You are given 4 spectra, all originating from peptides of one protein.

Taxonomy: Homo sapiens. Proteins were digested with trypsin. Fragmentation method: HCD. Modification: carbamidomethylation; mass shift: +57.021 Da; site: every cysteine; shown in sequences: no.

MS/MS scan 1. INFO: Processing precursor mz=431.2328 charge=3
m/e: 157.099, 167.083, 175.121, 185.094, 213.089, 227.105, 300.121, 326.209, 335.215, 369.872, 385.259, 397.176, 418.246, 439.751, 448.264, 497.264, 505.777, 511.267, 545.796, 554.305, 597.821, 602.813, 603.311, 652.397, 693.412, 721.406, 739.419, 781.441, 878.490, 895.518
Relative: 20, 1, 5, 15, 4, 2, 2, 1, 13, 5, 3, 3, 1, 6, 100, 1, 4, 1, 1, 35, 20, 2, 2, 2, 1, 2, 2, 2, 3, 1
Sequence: PSPDPEQRPLR
Estimated confidence: very strong, 99%
Assignments:
175.121	y1
385.259	y3
335.215	y5++
895.518	y7
448.264	y7++
505.777	y8++
554.305	y9++
369.872	y9+++
597.821	y10++
185.094	b2
397.176	b4
652.397	y5-NH3
781.441	y6-NH3
878.490	y7-NH3
439.751	y7-NH3++
497.264	y8-NH3++
545.796	y9-NH3++
167.083	b2-H2O
157.099	a2
213.089	int PD
227.105	int PE
300.121	int SPD
511.267	int PEQR
721.406	int PEQRPL

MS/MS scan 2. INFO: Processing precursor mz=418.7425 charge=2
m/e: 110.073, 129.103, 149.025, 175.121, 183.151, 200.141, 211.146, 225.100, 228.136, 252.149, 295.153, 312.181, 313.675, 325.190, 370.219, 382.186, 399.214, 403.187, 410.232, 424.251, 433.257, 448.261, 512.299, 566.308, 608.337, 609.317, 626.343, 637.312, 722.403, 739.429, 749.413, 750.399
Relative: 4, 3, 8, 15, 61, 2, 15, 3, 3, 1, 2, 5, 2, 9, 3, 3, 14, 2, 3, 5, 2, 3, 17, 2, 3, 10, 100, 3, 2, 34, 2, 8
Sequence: PINLSHR
Estimated confidence: very strong, 99%
Assignments:
175.121	y1
312.181	y2
399.214	y3
512.299	y4
626.343	y5
313.675	y5++
739.429	y6
370.219	y6++
211.146	b2
325.190	b3
295.153	y2-NH3
382.186	y3-NH3
608.337	y5-H2O
609.317	y5-NH3
722.403	y6-NH3
183.151	a2
410.232	precursor-NH3++
200.141	int IN-CO
225.100	int SH
228.136	int IN
110.073	immonium H

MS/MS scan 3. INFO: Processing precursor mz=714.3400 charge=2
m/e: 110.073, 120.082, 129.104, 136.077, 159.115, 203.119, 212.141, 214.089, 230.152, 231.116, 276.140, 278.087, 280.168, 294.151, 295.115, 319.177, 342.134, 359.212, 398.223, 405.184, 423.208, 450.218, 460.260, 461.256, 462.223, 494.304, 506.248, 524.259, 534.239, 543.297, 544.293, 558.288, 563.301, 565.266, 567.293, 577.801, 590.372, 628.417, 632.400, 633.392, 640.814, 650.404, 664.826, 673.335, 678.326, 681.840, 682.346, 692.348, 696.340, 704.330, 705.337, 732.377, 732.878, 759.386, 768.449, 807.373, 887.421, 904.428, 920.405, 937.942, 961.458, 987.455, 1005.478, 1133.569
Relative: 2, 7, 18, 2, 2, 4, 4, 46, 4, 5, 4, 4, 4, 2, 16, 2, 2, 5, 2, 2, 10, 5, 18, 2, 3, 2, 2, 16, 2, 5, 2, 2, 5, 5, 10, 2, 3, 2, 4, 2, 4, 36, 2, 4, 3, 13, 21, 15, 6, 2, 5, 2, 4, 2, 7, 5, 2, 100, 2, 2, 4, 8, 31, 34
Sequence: FM[Oxidation]KTPDEIMSGR
Estimated confidence: very strong, 99%
Assignments:
319.177	y3
450.218	y4
563.301	y5
692.348	y6
807.373	y7
904.428	y8
1005.478	y9
1133.569	y10
567.293	y10++
640.814	y11++
295.115	b2
423.208	b3
524.259	b4
558.288	y10-H2O++
231.116	b2-CH4SO
359.212	b3-CH4SO
460.260	b4-CH4SO
506.248	b4-H2O
682.346	precursor-CH4SO++
705.337	precursor-H2O++
212.141	int KT-H2O
230.152	int KT
276.140	int M[Oxidation]K
342.134	int PDE
120.082	immonium F

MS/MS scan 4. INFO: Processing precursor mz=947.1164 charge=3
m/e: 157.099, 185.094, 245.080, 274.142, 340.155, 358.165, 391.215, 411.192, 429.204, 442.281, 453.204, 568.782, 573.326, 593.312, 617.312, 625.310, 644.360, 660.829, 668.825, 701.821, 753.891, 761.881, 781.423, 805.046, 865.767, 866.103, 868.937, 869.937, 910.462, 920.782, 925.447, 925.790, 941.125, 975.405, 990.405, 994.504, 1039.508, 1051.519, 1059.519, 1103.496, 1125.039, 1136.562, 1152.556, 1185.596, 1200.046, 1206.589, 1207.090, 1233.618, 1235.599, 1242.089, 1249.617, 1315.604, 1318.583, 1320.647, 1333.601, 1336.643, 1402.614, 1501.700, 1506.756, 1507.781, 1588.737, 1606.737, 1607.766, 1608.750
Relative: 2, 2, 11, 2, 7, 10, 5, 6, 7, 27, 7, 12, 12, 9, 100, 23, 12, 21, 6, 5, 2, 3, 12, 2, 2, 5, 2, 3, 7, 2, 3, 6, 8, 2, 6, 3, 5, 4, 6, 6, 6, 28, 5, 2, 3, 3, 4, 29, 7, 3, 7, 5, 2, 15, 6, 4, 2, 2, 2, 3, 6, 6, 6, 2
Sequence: EDLAYM[Oxidation]NHIMVSVSPPEEHAMPIGR
Estimated confidence: very strong, 99%
Assignments:
442.281	y4
573.326	y5
644.360	y6
781.423	y7
391.215	y7++
910.462	y8
1039.508	y9
1136.562	y10
568.782	y10++
1233.618	y11
617.312	y11++
1320.647	y12
660.829	y12++
1506.756	y14
868.937	y16++
865.767	y23+++
245.080	b2
358.165	b3
429.204	b4
990.405	b8
1103.496	b9
1333.601	b11
1606.737	b14
340.155	b3-H2O
411.192	b4-H2O
1315.604	b11-H2O
1402.614	b12-H2O
701.821	b12-H2O++
1501.700	b13-H2O
1588.737	b14-H2O
925.790	precursor-CH4SO+++
941.125	precursor-H2O+++
157.099	int SP-CO
185.094	int SP
274.142	int SVS
453.204	int PPEE
866.103	y23+++ 13C

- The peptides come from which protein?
  Transcription factor ETV6 (ETV6, P41212).

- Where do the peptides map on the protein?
  PSPDPEQRPLR (192-202), PINLSHR (303-309), EDLAYMNHIMVSVSPPEEHAMPIGR (310-334), FMKTPDEIMSGR (419-430).

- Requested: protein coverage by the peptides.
  55/452 residues (12%).